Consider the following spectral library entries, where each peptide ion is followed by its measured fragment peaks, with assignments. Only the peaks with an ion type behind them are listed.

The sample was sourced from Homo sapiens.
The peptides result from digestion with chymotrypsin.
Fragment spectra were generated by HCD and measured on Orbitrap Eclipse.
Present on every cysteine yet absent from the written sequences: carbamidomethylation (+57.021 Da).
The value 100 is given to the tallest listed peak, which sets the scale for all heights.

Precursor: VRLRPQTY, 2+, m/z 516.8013
136.075(44) "imm. Y"
182.081(54) "y1"
226.118(30) "internal PQ"
230.113(9) "internal QT"
239.150(57) "b2-NH3"
254.672(10) "b4-NH3++"
256.176(20) "b2"
265.118(7) "y2-H2O"
283.128(35) "y2"
303.198(7) "b5-NH3++"
311.711(13) "b5++"
327.166(8) "internal PQT"
367.228(18) "b6-NH3++"
375.740(12) "b6++"
393.179(6) "y3-H2O"
417.256(8) "b7-H2O++"
417.752(21) "b7-NH3++"
426.265(23) "b7++"
458.751(8) "y7-NH3++"
467.268(14) "y7++"
490.228(12) "y4-H2O"
491.207(6) "y4-NH3"
507.795(23) "prec-H2O++"
508.240(11) "y4"
508.334(68) "b4-NH3"
525.363(21) "b4"
622.416(18) "b5"
664.344(20) "y5"
733.447(79) "b6-NH3"
760.395(6) "y6-NH3"
777.426(100) "y6"
834.495(29) "b7-NH3"
916.501(40) "y7-NH3"
Assignment confidence: 99%